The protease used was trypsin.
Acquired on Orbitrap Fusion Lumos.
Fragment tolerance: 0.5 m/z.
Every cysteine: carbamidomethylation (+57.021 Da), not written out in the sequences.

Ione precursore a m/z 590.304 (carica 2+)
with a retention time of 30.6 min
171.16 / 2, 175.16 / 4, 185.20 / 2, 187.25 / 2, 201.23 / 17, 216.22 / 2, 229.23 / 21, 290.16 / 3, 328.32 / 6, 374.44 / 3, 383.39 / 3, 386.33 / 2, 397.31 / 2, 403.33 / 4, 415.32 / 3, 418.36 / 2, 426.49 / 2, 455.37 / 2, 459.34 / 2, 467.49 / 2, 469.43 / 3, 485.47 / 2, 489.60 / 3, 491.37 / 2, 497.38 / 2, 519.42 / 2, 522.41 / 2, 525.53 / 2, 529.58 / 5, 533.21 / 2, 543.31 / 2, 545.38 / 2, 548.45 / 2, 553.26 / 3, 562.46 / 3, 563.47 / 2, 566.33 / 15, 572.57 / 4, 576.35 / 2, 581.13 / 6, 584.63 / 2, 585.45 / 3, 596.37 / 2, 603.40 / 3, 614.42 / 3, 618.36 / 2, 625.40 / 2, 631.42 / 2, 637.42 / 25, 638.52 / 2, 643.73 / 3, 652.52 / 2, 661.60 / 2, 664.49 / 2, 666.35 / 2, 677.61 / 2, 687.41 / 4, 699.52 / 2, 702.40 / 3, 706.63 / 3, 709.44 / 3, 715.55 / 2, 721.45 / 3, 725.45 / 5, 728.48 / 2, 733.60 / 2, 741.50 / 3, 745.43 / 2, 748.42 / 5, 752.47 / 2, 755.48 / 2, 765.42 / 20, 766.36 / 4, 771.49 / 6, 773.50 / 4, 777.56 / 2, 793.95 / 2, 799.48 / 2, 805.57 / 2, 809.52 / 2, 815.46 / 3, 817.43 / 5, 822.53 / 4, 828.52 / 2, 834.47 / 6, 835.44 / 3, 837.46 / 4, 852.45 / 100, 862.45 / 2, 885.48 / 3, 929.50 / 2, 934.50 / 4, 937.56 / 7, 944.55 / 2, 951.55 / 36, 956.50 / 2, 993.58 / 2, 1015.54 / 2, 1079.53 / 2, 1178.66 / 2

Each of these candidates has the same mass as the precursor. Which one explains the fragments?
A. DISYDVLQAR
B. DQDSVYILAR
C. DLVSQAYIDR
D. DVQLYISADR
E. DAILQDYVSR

C fits best. Matched b and y ions by option: 6 for A, 4 for B, 17 for C, 4 for D and 5 for E.

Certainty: 99%
Ions assigned: 175.16 (y1), 201.23 (a2), 229.23 (b2), 290.16 (y2), 328.32 (b3), 386.33 (y3-17), 403.33 (y3), 415.32 (b4), 543.31 (b5), 566.33 (y4), 596.37 (b6-18), 614.42 (b6), 637.42 (y5), 638.52 (y5 isotope), 748.42 (y6-17), 765.42 (y6), 766.36 (y6 isotope), 777.56 (b7), 834.47 (y7-18), 852.45 (y7), 934.50 (y8-17), 951.55 (y8)